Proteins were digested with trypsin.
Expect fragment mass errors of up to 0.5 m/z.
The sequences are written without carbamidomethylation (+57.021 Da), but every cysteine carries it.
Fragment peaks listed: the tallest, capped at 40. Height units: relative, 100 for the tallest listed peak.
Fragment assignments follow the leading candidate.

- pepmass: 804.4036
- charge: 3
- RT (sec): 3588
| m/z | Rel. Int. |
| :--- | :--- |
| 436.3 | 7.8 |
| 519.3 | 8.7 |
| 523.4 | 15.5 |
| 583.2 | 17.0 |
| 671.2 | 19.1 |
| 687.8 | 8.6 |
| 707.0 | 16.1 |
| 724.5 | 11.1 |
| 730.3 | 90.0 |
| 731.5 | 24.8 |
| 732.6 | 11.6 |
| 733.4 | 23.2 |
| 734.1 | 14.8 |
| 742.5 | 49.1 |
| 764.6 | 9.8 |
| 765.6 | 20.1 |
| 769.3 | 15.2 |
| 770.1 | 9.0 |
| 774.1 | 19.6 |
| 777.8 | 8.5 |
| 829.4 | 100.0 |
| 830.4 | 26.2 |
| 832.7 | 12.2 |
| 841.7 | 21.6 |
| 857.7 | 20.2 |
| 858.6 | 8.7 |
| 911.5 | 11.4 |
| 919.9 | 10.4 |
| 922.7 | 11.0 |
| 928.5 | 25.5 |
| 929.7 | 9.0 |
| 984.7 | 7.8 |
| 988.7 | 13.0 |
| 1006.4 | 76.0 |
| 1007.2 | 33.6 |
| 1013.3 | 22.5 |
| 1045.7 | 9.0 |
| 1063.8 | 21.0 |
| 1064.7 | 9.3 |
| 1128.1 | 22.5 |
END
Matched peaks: none
Possible identities: unassigned